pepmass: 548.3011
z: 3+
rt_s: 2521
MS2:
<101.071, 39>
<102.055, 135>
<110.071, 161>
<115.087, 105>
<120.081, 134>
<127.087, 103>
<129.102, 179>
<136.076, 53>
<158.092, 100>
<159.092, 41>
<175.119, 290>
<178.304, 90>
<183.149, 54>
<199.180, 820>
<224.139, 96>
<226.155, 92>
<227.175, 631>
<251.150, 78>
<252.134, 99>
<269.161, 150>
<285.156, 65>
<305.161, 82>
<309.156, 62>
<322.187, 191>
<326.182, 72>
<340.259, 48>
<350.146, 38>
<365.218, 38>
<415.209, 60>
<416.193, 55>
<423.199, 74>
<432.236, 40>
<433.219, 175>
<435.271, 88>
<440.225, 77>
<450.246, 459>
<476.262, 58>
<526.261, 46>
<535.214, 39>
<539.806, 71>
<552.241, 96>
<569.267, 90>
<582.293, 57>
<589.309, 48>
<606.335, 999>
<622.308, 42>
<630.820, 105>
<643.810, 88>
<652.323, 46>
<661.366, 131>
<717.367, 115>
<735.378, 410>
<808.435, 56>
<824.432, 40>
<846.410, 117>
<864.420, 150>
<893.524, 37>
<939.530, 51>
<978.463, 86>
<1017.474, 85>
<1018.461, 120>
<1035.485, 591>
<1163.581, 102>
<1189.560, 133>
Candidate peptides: not identified
Neutral mass: 1641.881 Da

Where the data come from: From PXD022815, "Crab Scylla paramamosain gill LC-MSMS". The sample originates from Scylla paramamosain. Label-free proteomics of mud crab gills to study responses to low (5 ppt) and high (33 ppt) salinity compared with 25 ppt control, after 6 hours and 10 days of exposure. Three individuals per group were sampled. The digestion used trypsin. MS2 spectra: HCD, acquired on Orbitrap Fusion Lumos.